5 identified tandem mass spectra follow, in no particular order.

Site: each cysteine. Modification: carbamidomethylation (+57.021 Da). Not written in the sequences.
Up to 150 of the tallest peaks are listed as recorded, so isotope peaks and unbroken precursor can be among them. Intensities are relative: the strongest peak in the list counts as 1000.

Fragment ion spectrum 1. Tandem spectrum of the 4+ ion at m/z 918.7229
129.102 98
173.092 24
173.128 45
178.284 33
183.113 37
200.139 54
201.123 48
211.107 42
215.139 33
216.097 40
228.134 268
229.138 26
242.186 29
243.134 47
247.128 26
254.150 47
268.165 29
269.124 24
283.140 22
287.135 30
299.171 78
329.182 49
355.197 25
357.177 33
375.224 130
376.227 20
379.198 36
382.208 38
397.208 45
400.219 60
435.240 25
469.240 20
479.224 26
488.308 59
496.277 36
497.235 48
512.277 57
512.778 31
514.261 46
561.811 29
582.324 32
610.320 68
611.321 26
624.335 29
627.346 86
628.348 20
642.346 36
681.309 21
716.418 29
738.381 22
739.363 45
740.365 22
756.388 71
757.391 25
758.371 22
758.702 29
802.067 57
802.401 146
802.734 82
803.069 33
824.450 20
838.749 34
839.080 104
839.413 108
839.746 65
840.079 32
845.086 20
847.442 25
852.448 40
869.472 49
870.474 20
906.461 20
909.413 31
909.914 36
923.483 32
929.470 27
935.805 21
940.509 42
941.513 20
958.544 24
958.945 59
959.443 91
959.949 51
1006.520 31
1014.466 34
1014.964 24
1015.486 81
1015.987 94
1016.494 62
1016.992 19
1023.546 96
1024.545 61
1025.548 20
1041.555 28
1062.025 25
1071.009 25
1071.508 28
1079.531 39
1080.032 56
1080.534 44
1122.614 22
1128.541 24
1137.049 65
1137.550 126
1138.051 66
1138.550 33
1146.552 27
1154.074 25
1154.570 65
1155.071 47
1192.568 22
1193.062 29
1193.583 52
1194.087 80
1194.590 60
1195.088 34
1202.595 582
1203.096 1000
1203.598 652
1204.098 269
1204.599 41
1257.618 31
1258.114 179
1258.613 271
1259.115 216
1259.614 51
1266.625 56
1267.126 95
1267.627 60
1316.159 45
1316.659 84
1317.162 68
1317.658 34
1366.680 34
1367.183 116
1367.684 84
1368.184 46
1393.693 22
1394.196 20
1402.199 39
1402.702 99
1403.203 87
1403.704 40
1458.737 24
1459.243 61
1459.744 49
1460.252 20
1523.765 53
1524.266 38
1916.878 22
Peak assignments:
internal AT 173.092
internal TV-CO 173.128
internal TV-H2O 183.113
a2 200.139
internal TV 201.123
b2-NH3 211.107
internal IE-CO 215.139
internal TN 216.097
b2 228.134
b2 13C 229.138
internal IK 242.186
internal IE 243.134
y2 247.128
internal NAT-H2O 269.124
internal QPG 283.140
internal NAT 287.135
b3 299.171
internal TNI 329.182
internal NIE 357.177
y3 375.224
y3 13C 376.227
b4-H2O 382.208
b4 400.219
y4 488.308
b5-NH3 497.235
b5 514.261
b6-NH3 610.320
b6-NH3 13C 611.321
b6 627.346
b6 13C 628.348
internal PGQNFH 681.309
y6 716.418
b7-H2O 738.381
b7-NH3 739.363
b7-NH3 13C 740.365
b7 756.388
b7 13C 757.391
y20^3 802.067
y20^3 13C 802.401
y20^3 13C2 802.734
y20^3 13C3 803.069
b8-NH3 852.448
b8 869.472
b8 13C 870.474
b9-NH3 923.483
b9 940.509
b9 13C 941.513
y8 958.544
b10-H2O 1023.546
b10-H2O 13C 1024.545
b10-H2O 13C2 1025.548
b10 1041.555
b11-H2O 1122.614
y19^2 1154.074
y19^2 13C 1154.570
y19^2 13C2 1155.071
y20-H2O^2 1193.583
y20-H2O^2 13C 1194.087
y20-H2O^2 13C2 1194.590
y20-H2O^2 13C3 1195.088
y20^2 1202.595
y20^2 13C 1203.096
y20^2 13C2 1203.598
y20^2 13C3 1204.098
y21-H2O^2 1257.618
y21-NH3^2 1258.114
y21-NH3^2 13C 1258.613
y21-NH3^2 13C2 1259.115
y21-NH3^2 13C3 1259.614
y21^2 1266.625
y21^2 13C 1267.126
y21^2 13C2 1267.627
y22^2 1316.159
y22^2 13C 1316.659
y22^2 13C2 1317.162
y22^2 13C3 1317.658
y23^2 1366.680
y24-NH3^2 1393.693
y24-NH3^2 13C 1394.196
y24^2 1402.199
y24^2 13C 1402.702
y24^2 13C2 1403.203
y24^2 13C3 1403.704
y25^2 1458.737
y25^2 13C 1459.243
y25^2 13C2 1459.744
y25^2 13C3 1460.252
Interpretation: LNATNIELATVQPGQNFHMFTKEELEEVIKDI
Estimated confidence: 0.98
Next best: -
Modified residues: none | Intensity explained: 72% | Measured neutral mass: 3670.862 Da

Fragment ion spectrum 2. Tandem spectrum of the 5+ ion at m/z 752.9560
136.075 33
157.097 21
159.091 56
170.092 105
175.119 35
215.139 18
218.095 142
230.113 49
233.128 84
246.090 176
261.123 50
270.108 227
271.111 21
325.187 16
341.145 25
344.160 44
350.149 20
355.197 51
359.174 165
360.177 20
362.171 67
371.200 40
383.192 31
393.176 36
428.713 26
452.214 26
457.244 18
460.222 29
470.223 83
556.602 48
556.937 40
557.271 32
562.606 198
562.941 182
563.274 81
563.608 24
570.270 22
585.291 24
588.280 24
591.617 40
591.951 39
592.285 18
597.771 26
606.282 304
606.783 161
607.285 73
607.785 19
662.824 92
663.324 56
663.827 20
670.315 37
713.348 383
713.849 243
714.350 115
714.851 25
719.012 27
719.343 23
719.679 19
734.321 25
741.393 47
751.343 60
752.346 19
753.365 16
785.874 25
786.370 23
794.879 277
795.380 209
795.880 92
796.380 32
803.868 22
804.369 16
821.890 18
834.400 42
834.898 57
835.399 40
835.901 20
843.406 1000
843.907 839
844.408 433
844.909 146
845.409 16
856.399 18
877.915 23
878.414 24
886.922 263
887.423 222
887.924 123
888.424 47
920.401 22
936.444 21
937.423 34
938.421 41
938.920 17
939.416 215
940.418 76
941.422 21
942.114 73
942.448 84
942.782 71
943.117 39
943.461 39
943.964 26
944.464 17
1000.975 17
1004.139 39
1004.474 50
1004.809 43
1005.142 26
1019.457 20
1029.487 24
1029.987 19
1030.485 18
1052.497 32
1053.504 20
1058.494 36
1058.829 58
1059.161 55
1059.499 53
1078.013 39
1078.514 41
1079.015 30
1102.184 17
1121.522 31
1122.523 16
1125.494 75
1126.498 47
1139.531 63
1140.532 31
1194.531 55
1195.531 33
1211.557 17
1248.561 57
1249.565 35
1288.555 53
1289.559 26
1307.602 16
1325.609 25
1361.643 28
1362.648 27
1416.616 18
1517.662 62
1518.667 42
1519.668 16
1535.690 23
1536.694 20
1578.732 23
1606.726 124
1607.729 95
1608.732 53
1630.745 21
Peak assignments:
immonium Y 136.075
immonium W 159.091
y1 175.119
internal IT 215.139
a2 218.095
internal TQ 230.113
internal PY-CO 233.128
b2 246.090
internal PY 261.123
internal PGD 270.108
internal PGD 13C 271.111
internal APGD 341.145
internal PYT-H2O 344.160
internal YW 350.149
b3 359.174
b3 13C 360.177
internal PYT 362.171
y5^2 371.200
internal PGDI 383.192
internal TQY 393.176
y6^2 428.713
b4 460.222
internal PGDIS 470.223
y13^3 562.606
y13^3 13C 562.941
y13^3 13C2 563.274
y13^3 13C3 563.608
b5-H2O 570.270
y4 585.291
b5 588.280
y14^3 591.617
y14^3 13C 591.951
y14^3 13C2 592.285
y9-NH3^2 597.771
y9^2 606.282
y9^2 13C 606.783
y9^2 13C2 607.285
y9^2 13C3 607.785
y10^2 662.824
y10^2 13C 663.324
y10^2 13C2 663.827
internal PDRETA 670.315
y11^2 713.348
y11^2 13C 713.849
y11^2 13C2 714.350
y11^2 13C3 714.851
y18^3 719.012
y18^3 13C 719.343
y18^3 13C2 719.679
b6-NH3 734.321
y5 741.393
b6 751.343
b6 13C 752.346
y12-H2O^2 785.874
y12-H2O^2 13C 786.370
y12^2 794.879
y12^2 13C 795.380
y12^2 13C2 795.880
y12^2 13C3 796.380
b13^2 803.868
b13^2 13C 804.369
y13-H2O^2 834.400
y13-NH3^2 834.898
y13-NH3^2 13C 835.399
y13-NH3^2 13C2 835.901
y13^2 843.406
y13^2 13C 843.907
y13^2 13C2 844.408
y13^2 13C3 844.909
y14-H2O^2 877.915
y14-H2O^2 13C 878.414
y14^2 886.922
y14^2 13C 887.423
y14^2 13C2 887.924
y14^2 13C3 888.424
b7-NH3 920.401
b7 937.423
b16^2 938.421
b16^2 13C 938.920
y24^3 942.114
y24^3 13C 942.448
y24^3 13C2 942.782
y24^3 13C3 943.117
y16^2 1000.975
y25^3 1004.139
y25^3 13C 1004.474
y25^3 13C2 1004.809
y25^3 13C3 1005.142
y17^2 1029.487
y17^2 13C 1029.987
y17^2 13C2 1030.485
y26^3 1058.494
y26^3 13C 1058.829
y26^3 13C2 1059.161
y26^3 13C3 1059.499
y18^2 1078.013
y18^2 13C 1078.514
y18^2 13C2 1079.015
y9-NH3 1194.531
y9-NH3 13C 1195.531
y9 1211.557
y10-NH3 1307.602
b12 1535.690
b12 13C 1536.694
y26-NH3^2 1578.732
b13 1606.726
b13 13C 1607.729
b13 13C2 1608.732
Interpretation: NMITQYWPDRETAPGDISPYTIPEEDRHCIR
Estimated confidence: 0.99
Next best: -
Modified residues: only the fixed ones | Intensity explained: 85% | Measured neutral mass: 3759.744 Da

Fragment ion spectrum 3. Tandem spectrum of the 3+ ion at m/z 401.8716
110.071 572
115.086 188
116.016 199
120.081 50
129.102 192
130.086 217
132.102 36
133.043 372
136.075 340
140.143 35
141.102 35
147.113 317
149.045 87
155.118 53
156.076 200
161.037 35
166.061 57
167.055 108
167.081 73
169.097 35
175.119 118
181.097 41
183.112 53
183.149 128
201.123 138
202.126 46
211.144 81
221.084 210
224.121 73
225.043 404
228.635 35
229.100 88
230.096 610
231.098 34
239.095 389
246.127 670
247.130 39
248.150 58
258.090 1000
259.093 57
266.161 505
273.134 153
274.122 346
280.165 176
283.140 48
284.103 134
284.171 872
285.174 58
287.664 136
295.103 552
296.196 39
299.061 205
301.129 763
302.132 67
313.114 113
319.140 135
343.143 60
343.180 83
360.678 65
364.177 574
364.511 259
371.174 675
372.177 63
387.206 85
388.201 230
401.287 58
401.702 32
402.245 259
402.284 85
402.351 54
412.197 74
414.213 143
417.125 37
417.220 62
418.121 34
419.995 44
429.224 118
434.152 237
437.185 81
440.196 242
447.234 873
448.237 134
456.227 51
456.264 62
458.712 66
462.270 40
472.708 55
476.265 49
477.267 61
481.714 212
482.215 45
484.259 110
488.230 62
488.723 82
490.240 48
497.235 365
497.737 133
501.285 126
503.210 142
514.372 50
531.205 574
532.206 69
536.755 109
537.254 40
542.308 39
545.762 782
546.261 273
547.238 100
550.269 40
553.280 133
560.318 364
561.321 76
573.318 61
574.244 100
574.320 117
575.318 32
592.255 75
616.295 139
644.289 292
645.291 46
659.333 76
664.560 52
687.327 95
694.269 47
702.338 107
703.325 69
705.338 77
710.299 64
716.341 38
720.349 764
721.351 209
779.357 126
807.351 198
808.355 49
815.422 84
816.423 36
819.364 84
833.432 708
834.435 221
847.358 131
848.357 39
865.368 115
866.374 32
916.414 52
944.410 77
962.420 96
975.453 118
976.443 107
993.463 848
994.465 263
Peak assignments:
immonium H 110.071
y1-H2O 129.102
y1-NH3 130.086
immonium C(cam) 133.043
immonium Y 136.075
y1 147.113
a2 183.149
b2 211.144
y3^2 224.121
y2-H2O 266.161
y2 284.171
y2 13C 285.174
a3 343.180
y5^2 360.678
y8^3 364.177
y8^3 13C 364.511
b3 371.174
b3 13C 372.177
internal LCI 387.206
internal IYH 414.213
y6^2 417.220
y3-H2O 429.224
internal CLC 434.152
internal CIY 437.185
y3 447.234
y3 13C 448.237
a4 456.264
b4 484.259
y7-NH3^2 488.723
y7^2 497.235
y7^2 13C 497.737
internal PCLC 531.205
internal PCLC 13C 532.206
y4-H2O 542.308
y8^2 545.762
y8^2 13C 546.261
internal CLCI 547.238
internal LCIY 550.269
y4 560.318
y4 13C 561.321
internal CIYH 574.244
a5 616.295
b5 644.289
b5 13C 645.291
y5-NH3 703.325
y5 720.349
y5 13C 721.351
internal PCLCIY 807.351
internal PCLCIY 13C 808.355
y6 833.432
y6 13C 834.435
y7-NH3 976.443
y7 993.463
y7 13C 994.465
Interpretation: LPCLCIYHK
Estimated confidence: 0.99
Next best: -
Modified residues: only the fixed ones | Intensity explained: 54% | Measured neutral mass: 1202.593 Da

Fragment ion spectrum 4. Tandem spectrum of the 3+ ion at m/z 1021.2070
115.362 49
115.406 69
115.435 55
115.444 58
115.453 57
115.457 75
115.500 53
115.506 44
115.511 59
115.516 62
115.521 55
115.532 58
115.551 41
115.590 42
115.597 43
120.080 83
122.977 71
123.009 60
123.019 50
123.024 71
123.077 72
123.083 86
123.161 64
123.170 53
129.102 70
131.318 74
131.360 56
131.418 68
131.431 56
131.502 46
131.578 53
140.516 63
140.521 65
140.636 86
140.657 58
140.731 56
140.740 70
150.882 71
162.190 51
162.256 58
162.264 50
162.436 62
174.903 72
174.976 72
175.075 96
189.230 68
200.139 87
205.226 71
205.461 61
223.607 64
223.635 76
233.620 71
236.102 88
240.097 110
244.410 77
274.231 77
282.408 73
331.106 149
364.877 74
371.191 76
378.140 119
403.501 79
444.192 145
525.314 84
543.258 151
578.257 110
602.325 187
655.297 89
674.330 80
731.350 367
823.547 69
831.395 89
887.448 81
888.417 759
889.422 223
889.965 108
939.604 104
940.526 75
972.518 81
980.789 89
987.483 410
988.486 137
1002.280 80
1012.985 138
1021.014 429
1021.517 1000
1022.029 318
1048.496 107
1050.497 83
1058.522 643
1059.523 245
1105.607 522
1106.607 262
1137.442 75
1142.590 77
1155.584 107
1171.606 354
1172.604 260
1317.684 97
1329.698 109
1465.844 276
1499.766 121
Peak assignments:
immonium F 120.080
internal LQE 371.191
y5 602.325
y7 831.395
y8 888.417
y8 13C 889.422
b9-H2O 940.526
y9 987.483
y9 13C 988.486
y10 1058.522
y10 13C 1059.523
b10 1105.607
b10 13C 1106.607
y11 1171.606
y11 13C 1172.604
Interpretation: KMITVNASLFPSSVTNSLIAVGNDGLQER
Estimated confidence: 0.90
Next best: -
Modified residues: none | Intensity explained: 33% | Measured neutral mass: 3060.599 Da

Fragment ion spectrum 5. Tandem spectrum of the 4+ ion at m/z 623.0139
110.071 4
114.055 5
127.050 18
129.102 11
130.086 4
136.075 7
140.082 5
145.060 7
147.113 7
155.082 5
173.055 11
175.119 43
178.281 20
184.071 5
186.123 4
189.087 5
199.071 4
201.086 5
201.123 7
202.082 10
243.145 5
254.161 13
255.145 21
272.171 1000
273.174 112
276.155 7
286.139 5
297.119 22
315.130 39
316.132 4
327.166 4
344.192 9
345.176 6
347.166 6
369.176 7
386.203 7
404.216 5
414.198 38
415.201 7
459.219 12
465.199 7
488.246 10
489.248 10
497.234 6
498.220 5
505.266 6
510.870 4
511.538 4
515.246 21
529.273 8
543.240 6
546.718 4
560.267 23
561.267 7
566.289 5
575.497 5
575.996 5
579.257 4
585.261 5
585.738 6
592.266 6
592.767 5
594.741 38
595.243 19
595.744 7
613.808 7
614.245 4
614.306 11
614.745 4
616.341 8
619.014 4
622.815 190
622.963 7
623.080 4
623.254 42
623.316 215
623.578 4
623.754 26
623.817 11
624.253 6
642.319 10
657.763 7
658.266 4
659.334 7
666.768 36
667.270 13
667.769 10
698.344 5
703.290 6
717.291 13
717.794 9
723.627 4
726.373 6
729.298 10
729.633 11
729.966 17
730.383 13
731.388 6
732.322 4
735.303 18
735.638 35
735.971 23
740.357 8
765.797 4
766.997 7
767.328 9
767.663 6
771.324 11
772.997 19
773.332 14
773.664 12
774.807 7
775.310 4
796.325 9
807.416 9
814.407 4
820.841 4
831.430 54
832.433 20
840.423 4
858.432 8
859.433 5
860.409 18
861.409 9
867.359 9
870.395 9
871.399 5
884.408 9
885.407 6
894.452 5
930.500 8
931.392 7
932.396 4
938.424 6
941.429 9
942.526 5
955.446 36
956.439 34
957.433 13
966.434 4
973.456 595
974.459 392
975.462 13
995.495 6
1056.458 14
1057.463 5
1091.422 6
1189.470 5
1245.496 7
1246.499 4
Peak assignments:
immonium H 110.071
y1-H2O 129.102
y1-NH3 130.086
a2 145.060
y1 147.113
b2 173.055
y2 276.155
b3 286.139
y3-H2O 386.203
y3 404.216
y4 505.266
b5 529.273
b11^2 579.257
y9-H2O^2 585.738
y9^2 594.741
y9^2 13C 595.243
y9^2 13C2 595.744
y10-H2O^2 614.245
y10-H2O^2 13C 614.745
y5 642.319
y11-H2O^2 657.763
y11-H2O^2 13C 658.266
y11^2 666.768
y11^2 13C 667.270
y11^2 13C2 667.769
y12^2 717.291
y12^2 13C 717.794
y19^3 735.303
y19^3 13C 735.638
y19^3 13C2 735.971
y13-H2O^2 765.797
y20^3 772.997
y20^3 13C 773.332
y20^3 13C2 773.664
y13^2 774.807
y13^2 13C 775.310
b8 870.395
b8 13C 871.399
y7 931.392
y7 13C 932.396
b9 941.429
b10 1056.458
b10 13C 1057.463
y8 1091.422
y10 1245.496
y10 13C 1246.499
Interpretation: GDLSRPEDADTSGPCCEHTQEK
Estimated confidence: 0.90
Next best: -
Modified residues: only the fixed ones | Intensity explained: 12% | Measured neutral mass: 2488.026 Da

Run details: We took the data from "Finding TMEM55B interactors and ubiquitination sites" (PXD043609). Taxonomy: Homo sapiens. Digestion protease: trypsin. Fragmentation by HCD; spectra measured on Orbitrap Fusion Lumos.